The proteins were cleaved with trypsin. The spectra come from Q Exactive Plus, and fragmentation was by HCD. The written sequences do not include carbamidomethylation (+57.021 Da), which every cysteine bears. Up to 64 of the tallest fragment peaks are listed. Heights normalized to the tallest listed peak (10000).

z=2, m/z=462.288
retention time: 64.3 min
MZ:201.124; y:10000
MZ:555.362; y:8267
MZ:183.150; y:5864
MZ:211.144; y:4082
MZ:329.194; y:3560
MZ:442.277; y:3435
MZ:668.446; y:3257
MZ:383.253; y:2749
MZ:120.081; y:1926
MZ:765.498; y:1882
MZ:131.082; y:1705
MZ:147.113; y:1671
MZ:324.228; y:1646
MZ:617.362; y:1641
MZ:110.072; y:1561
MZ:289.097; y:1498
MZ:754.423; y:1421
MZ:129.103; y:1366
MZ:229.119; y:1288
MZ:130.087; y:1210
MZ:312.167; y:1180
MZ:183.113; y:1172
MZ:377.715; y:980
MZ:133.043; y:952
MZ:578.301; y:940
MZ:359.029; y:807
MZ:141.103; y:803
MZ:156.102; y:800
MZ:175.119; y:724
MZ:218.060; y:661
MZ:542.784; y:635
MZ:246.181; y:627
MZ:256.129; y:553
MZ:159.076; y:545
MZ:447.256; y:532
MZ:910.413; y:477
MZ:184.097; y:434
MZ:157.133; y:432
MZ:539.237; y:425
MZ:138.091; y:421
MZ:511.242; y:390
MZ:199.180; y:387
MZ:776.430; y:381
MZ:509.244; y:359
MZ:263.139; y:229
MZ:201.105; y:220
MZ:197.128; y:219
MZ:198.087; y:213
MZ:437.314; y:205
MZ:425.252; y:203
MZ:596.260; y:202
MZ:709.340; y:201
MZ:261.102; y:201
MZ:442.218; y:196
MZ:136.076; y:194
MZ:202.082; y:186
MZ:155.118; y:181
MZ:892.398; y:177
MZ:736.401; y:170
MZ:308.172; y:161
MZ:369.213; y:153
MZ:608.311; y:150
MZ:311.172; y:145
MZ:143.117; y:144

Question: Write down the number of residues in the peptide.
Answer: A total of 9 residues.

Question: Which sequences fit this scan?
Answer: SAPLLLPGR - 0.99

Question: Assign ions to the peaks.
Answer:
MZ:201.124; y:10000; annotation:unknown
MZ:555.362; y:8267; annotation:y(5)
MZ:183.150; y:5864; annotation:unknown
MZ:211.144; y:4082; annotation:unknown
MZ:329.194; y:3560; annotation:y(3)
MZ:442.277; y:3435; annotation:y(4)
MZ:668.446; y:3257; annotation:y(6)
MZ:383.253; y:2749; annotation:y(7)++
MZ:120.081; y:1926; annotation:unknown
MZ:765.498; y:1882; annotation:y(7)
MZ:131.082; y:1705; annotation:a(2)
MZ:147.113; y:1671; annotation:unknown
MZ:324.228; y:1646; annotation:PLL internal
MZ:617.362; y:1641; annotation:unknown
MZ:110.072; y:1561; annotation:unknown
MZ:289.097; y:1498; annotation:unknown
MZ:754.423; y:1421; annotation:unknown
MZ:129.103; y:1366; annotation:unknown
MZ:229.119; y:1288; annotation:unknown
MZ:130.087; y:1210; annotation:unknown
MZ:312.167; y:1180; annotation:y(3)-NH3
MZ:183.113; y:1172; annotation:unknown
MZ:377.715; y:980; annotation:unknown
MZ:133.043; y:952; annotation:unknown
MZ:578.301; y:940; annotation:unknown
MZ:359.029; y:807; annotation:unknown
MZ:141.103; y:803; annotation:unknown
MZ:156.102; y:800; annotation:unknown
MZ:175.119; y:724; annotation:y(1)
MZ:218.060; y:661; annotation:unknown
MZ:542.784; y:635; annotation:unknown
MZ:246.181; y:627; annotation:unknown
MZ:256.129; y:553; annotation:b(3)
MZ:159.076; y:545; annotation:b(2)
MZ:447.256; y:532; annotation:unknown
MZ:910.413; y:477; annotation:unknown
MZ:184.097; y:434; annotation:unknown
MZ:157.133; y:432; annotation:unknown
MZ:539.237; y:425; annotation:unknown
MZ:138.091; y:421; annotation:unknown
MZ:511.242; y:390; annotation:unknown
MZ:199.180; y:387; annotation:unknown
MZ:776.430; y:381; annotation:unknown
MZ:509.244; y:359; annotation:unknown
MZ:263.139; y:229; annotation:unknown
MZ:201.105; y:220; annotation:unknown
MZ:197.128; y:219; annotation:unknown
MZ:198.087; y:213; annotation:unknown
MZ:437.314; y:205; annotation:PLLL internal
MZ:425.252; y:203; annotation:y(4)-NH3
MZ:596.260; y:202; annotation:unknown
MZ:709.340; y:201; annotation:unknown
MZ:261.102; y:201; annotation:unknown
MZ:442.218; y:196; annotation:unknown
MZ:136.076; y:194; annotation:unknown
MZ:202.082; y:186; annotation:unknown
MZ:155.118; y:181; annotation:unknown
MZ:892.398; y:177; annotation:unknown
MZ:736.401; y:170; annotation:unknown
MZ:308.172; y:161; annotation:unknown
MZ:369.213; y:153; annotation:b(4)
MZ:608.311; y:150; annotation:unknown
MZ:311.172; y:145; annotation:unknown
MZ:143.117; y:144; annotation:unknown